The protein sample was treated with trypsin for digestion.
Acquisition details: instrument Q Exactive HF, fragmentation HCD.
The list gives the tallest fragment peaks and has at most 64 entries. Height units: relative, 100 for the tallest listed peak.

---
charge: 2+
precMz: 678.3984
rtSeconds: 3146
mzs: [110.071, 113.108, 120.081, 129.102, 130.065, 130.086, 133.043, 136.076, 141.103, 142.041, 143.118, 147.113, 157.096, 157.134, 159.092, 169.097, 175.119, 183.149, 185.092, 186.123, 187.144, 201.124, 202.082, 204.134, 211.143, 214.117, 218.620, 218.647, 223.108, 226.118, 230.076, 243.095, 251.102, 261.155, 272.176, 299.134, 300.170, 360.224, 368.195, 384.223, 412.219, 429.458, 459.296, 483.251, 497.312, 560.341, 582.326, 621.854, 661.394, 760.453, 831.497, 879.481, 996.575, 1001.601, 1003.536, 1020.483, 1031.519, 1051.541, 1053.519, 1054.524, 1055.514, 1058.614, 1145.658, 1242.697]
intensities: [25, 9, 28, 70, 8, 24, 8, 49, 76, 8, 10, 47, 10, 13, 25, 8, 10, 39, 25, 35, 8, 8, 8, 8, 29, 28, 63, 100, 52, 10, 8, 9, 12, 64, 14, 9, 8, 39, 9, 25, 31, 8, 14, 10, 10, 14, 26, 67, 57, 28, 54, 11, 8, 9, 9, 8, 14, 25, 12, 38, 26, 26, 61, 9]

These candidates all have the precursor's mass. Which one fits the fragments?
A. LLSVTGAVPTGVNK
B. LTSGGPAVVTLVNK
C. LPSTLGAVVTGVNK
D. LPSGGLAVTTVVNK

Candidate D, LPSGGLAVTTVVNK. The b and y ion matches total 6 for A, 6 for B, 9 for C and 16 for D.

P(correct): 0.99
Explained peaks:
129.102  y1-H2O
130.086  y1-NH3
147.113  y1
183.149  a2
202.082  int SGG
211.143  b2
261.155  y2
299.134  int PSGG
360.224  y3
384.223  a5
412.219  b5
459.296  y4
560.341  y5
621.854  y13++
661.394  y6
760.453  y7
831.497  y8
879.481  b10-H2O
996.575  b11
1001.601  y10
1058.614  y11
1145.658  y12
1242.697  y13